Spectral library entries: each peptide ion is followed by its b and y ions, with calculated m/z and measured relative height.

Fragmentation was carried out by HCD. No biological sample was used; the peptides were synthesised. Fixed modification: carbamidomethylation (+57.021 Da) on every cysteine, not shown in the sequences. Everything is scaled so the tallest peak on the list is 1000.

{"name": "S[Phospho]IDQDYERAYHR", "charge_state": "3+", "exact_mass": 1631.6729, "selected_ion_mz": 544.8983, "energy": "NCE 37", "moz": [175.119, 312.178, 351.693, 416.215, 475.241, 497.746, 546.278, 555.260, 619.289, 676.803, 733.345], "relInt": [500, 50, 150, 80, 40, 500, 90, 200, 550, 1000, 150], "annotation": ["y1", "y2", "y5^2", "y6^2", "y3", "y7^2", "y4", "y8^2", "y9^2", "y10^2", "y11^2"]}

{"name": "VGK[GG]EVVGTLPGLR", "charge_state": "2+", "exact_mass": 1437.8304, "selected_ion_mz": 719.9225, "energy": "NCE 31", "moz": [175.119, 345.224, 399.235, 442.277, 528.278, 555.361, 627.346, 632.867, 641.878, 656.409, 670.388, 713.430, 726.414, 783.436, 812.499, 884.484, 911.567, 997.568, 1040.610, 1339.769], "relInt": [60, 30, 370, 460, 290, 130, 340, 20, 150, 130, 90, 1000, 200, 20, 910, 30, 530, 60, 520, 10], "annotation": ["y1", "y3", "b3", "y4", "b4", "y5", "b5", "b12^2", "y11^2", "y6", "y12^2", "y7", "b6", "b7", "y8", "b8", "y9", "b9", "y10", "y12"]}

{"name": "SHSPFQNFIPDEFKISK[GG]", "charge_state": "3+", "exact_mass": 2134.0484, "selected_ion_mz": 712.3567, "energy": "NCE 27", "moz": [225.098, 261.156, 312.130, 342.659, 348.188, 399.680, 461.272, 473.214, 529.756, 539.282, 556.251, 589.367, 595.824, 684.310, 736.435, 798.353, 865.478, 945.421, 980.505, 1058.505, 1077.557, 1190.642], "relInt": [40, 40, 20, 20, 40, 130, 20, 260, 20, 480, 30, 40, 40, 60, 50, 280, 60, 470, 60, 190, 1000, 30], "annotation": ["b2", "y1", "b3", "b6^2", "y2", "b7^2", "y3", "b8^2", "b9^2", "y8^2", "b5", "y4", "y9^2", "b6", "y5", "b7", "y6", "b8", "y7", "b9", "y8", "y9"]}

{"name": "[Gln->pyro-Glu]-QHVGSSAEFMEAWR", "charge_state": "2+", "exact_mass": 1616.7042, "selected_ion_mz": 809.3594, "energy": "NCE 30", "moz": [175.119, 249.098, 348.167, 361.198, 405.188, 432.235, 492.220, 561.278, 579.252, 650.289, 685.314, 692.318, 753.843, 779.332, 839.387, 926.400, 968.429, 1039.467, 1126.499, 1186.483, 1213.531, 1270.552, 1369.620], "relInt": [160, 1000, 350, 50, 200, 130, 110, 100, 30, 60, 30, 90, 20, 90, 150, 50, 150, 160, 260, 30, 160, 450, 140], "annotation": ["y1", "b2", "b3", "y2", "b4", "y3", "b5", "y4", "b6", "b7", "y12^2", "y5", "y13^2", "b8", "y6", "b9", "y7", "y8", "y9", "b11", "y10", "y11", "y12"]}

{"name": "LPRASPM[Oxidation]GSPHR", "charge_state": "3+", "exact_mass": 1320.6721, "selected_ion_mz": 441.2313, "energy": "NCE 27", "moz": [175.119, 205.119, 211.144, 248.635, 263.161, 277.146, 311.687, 312.178, 385.205, 399.190, 409.231, 413.716, 438.282, 457.232, 496.263, 525.314, 553.284, 556.275, 574.287, 604.801, 700.320, 769.403, 826.424, 913.456], "relInt": [180, 170, 20, 40, 70, 30, 270, 80, 230, 320, 870, 150, 20, 110, 130, 420, 670, 80, 40, 1000, 70, 40, 50, 30], "annotation": ["y1", "y3^2", "b2", "y4^2", "b5^2", "y5^2", "b6^2", "y2", "b7^2", "y7^2", "y3", "b8^2", "b4", "b9^2", "y4", "b5", "y5", "y10^2", "b11^2", "y11^2", "y6", "b7", "b8", "b9"]}

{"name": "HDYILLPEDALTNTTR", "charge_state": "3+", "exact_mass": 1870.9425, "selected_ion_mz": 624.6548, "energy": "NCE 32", "moz": [175.119, 253.093, 276.167, 296.656, 377.214, 416.156, 491.257, 529.241, 559.278, 592.305, 615.820, 642.325, 705.389, 755.409, 776.426, 891.453, 1020.496, 1096.531, 1117.548, 1167.568, 1280.652], "relInt": [80, 210, 50, 10, 70, 240, 210, 560, 550, 790, 30, 1000, 430, 890, 310, 570, 290, 60, 450, 90, 10], "annotation": ["y1", "b2", "y2", "y5^2", "y3", "b3", "y4", "b4", "y10^2", "y5", "y11^2", "b5", "y6", "b6", "y7", "y8", "y9", "b9", "y10", "b10", "b11"]}

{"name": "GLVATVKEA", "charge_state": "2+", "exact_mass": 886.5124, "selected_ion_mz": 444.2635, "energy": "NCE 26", "moz": [171.113, 219.098, 270.181, 274.158, 341.218, 347.193, 359.211, 442.266, 446.261, 541.334, 547.309, 618.346, 717.414, 798.472], "relInt": [810, 30, 500, 20, 80, 450, 120, 30, 200, 10, 600, 1000, 390, 40], "annotation": ["b2", "y2", "b3", "y5^2", "b4", "y3", "y7^2", "b5", "y4", "b6", "y5", "y6", "y7", "b8"]}

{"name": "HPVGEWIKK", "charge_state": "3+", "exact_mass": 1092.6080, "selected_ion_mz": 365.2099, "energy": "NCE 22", "moz": [147.113, 194.650, 235.119, 275.208, 287.689, 334.187, 352.211, 353.669, 380.721, 388.292, 391.209, 430.255, 474.259, 478.782, 520.251, 574.371, 706.331, 760.435, 819.415, 859.504], "relInt": [90, 30, 120, 140, 220, 50, 10, 30, 30, 210, 160, 70, 40, 1000, 290, 140, 80, 180, 30, 60], "annotation": ["y1", "y3^2", "b2", "y2", "y4^2", "b3", "y5^2", "b6^2", "y6^2", "y3", "b4", "y7^2", "b8^2", "y8^2", "b5", "y4", "b6", "y6", "b7", "y7"]}

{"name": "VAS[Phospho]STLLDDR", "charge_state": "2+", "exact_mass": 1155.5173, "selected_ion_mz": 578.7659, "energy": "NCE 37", "moz": [171.113, 175.119, 290.146, 316.174, 338.111, 405.173, 518.257, 631.341, 732.389, 819.421, 986.419], "relInt": [260, 500, 1000, 20, 50, 370, 760, 610, 380, 250, 60], "annotation": ["b2", "y1", "y2", "y5^2", "b3", "y3", "y4", "y5", "y6", "y7", "y8"]}

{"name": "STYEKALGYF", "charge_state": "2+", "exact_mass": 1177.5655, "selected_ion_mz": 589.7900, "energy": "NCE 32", "moz": [166.086, 189.087, 329.150, 352.150, 386.171, 481.193, 495.750, 570.292, 609.288, 680.325, 698.387, 793.409, 827.430, 850.430, 990.493, 1013.494], "relInt": [1000, 270, 190, 30, 40, 70, 20, 30, 40, 140, 210, 80, 200, 200, 250, 130], "annotation": ["y1", "b2", "y2", "b3", "y3", "b4", "y8^2", "y5", "b5", "b6", "y6", "b7", "y7", "b8", "y8", "b9"]}

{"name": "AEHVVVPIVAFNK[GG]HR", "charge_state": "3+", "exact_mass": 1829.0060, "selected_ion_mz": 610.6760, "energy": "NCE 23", "moz": [175.119, 201.087, 312.178, 338.146, 366.706, 408.217, 423.248, 437.214, 443.736, 472.782, 493.270, 508.300, 554.316, 598.338, 635.351, 647.873, 668.359, 697.407, 746.941, 759.925, 815.427, 828.454, 845.488, 886.464, 985.533, 1015.594, 1195.669], "relInt": [102, 41, 122, 510, 204, 163, 61, 408, 184, 245, 184, 82, 61, 612, 327, 306, 224, 1000, 857, 41, 388, 61, 245, 388, 122, 102, 61], "annotation": ["y1", "b2", "y2", "b3", "b7^2", "y5^2", "b8^2", "b4", "y6^2", "b9^2", "y7^2", "b10^2", "y3", "y9^2", "b6", "y10^2", "y4", "y11^2", "y12^2", "b13^2", "y5", "b14^2", "b8", "y6", "y7", "b10", "y9"]}